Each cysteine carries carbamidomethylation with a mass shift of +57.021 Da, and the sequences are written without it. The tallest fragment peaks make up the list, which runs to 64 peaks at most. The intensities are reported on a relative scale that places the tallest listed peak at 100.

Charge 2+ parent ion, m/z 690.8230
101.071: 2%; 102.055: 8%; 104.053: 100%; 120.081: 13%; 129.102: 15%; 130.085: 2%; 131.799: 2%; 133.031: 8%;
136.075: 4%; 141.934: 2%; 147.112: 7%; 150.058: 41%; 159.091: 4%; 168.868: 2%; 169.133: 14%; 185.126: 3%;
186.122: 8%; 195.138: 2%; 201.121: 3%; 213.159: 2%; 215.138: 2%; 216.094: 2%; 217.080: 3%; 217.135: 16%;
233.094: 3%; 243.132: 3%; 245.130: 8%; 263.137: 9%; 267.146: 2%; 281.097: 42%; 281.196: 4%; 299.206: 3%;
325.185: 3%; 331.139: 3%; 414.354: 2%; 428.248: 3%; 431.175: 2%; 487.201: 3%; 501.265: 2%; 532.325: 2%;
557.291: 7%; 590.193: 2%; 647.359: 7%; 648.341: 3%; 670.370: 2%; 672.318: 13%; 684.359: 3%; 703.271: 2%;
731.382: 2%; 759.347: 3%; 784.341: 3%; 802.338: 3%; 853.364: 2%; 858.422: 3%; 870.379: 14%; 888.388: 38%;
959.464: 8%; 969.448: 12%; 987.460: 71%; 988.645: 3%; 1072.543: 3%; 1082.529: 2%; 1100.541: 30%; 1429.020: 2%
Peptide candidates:
1. GKIEEDSEVLMM, 99%
Mods: none
Chemical formula: C57H97N13O22S2
Theoretical neutral mass: 1379.6313 Da
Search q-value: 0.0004
From protein: Protein CutA (CUTA, O60888)
Location: 111-122
Precursor neutral mass: 1379.631 Da
Peak identities:
imm E	102.06
imm M	104.05
y1	150.06
b2	186.12
VL internal	213.16
IE-CO internal	215.14
SE internal	217.08
LM-CO internal	217.14
IE internal	243.13
LM internal	245.13
y2	281.10
b3-H2O	281.20
b3	299.21
b4	428.25
DSEV internal	431.18
IEED internal	487.20
b5	557.29
b6	672.32
b7	759.35
b8-H2O	870.38
b8	888.39
a9	959.46
b9-H2O	969.45
b9	987.46
a10	1072.54
b10-H2O	1082.53
b10	1100.54

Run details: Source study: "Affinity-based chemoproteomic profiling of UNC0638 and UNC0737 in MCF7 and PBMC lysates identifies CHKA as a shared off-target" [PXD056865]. The sample analysed here came from Homo sapiens. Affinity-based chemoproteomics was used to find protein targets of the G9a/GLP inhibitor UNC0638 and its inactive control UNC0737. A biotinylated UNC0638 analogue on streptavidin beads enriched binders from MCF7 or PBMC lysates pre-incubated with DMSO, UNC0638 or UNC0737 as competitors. Sample conditions: strain: peripheral blood mononuclear cells; material: whole cell lysate; extract: affinity pull-down on immobilised UNC0965 (biotinylated UNC0638). The sample was digested using trypsin. Acquisition instrument: Q Exactive. These are deconvoluted peaks, so an ion of higher charge, the precursor included, can appear at its 1+ m/z.